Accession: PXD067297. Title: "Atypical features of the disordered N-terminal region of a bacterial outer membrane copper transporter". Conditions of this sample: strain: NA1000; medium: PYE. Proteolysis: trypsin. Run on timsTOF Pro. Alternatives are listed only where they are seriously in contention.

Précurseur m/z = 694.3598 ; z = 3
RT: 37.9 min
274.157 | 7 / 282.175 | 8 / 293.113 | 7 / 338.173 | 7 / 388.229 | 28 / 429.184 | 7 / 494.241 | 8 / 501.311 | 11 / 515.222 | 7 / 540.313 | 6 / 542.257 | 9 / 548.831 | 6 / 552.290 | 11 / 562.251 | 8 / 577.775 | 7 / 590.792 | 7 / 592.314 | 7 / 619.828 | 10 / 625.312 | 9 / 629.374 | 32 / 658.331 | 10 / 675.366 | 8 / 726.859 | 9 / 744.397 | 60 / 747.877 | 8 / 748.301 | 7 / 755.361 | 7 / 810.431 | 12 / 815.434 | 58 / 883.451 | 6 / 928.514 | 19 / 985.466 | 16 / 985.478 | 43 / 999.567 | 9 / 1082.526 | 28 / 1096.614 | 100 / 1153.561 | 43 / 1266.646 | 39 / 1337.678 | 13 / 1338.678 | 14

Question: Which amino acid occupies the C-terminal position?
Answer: Arginine, symbol R.

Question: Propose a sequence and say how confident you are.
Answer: QGHVGLTYEPALADGALAAAR
Assignment confidence: 99%

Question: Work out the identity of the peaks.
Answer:
293.113	internal YE
388.229	y4
501.311	y5
592.314	b6
625.312	b12-NH3^2
629.374	y7
675.366	b7-H2O
726.859	b14^2
744.397	y8
755.361	b15^2
815.434	y9
928.514	y10
985.478	b9
999.567	y11
1082.526	b10
1096.614	y12
1153.561	b11
1266.646	b12
1337.678	b13
1338.678	b13 13C

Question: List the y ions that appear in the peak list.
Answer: y4, y5, y7, y8, y9, y10, y11 and y12.

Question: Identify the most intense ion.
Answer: m/z 1096.614 = y12; the last 12 residues (PALADGALAAAR), charge 1+.

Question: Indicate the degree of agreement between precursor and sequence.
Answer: Error -6.0 ppm vs. calculated m/z 694.3640.